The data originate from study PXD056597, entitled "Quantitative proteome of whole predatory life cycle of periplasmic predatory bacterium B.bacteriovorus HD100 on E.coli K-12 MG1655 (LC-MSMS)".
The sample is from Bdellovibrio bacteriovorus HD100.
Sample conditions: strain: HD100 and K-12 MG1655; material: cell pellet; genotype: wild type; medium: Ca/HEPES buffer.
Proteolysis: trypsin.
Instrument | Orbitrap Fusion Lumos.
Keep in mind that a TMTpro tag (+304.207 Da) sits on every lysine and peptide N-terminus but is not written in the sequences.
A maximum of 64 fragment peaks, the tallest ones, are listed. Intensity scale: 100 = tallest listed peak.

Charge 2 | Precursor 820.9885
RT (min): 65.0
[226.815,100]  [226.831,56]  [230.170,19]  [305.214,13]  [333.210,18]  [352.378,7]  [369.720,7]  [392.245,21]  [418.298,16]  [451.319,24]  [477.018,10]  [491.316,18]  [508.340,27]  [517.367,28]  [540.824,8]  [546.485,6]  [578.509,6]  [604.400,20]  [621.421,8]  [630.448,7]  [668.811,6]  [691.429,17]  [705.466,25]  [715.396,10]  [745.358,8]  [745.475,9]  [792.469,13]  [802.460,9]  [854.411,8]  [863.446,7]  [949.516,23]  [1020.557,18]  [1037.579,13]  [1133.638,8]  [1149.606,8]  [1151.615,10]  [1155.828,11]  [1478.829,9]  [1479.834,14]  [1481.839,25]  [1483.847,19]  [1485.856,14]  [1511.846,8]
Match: SVLSEEALGK (prob. 99%)
PTMs: only the fixed ones | Mass error: -1.1 ppm | Share of listed intensity explained: 31% | Bonds covered: 8 of 9 | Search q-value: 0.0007 | Organism: Bdellovibrio bacteriovorus | Order not shown by the fragments: none
Peaks accounted for: 305.214 = cleaved tag; 392.245 = b1; 451.319 = y1; 491.316 = b2; 508.340 = y2; 604.400 = b3; 621.421 = y3; 691.429 = b4; 802.460 = b5-H2O; 949.516 = b6; 1020.557 = b7; 1037.579 = y7; 1133.638 = b8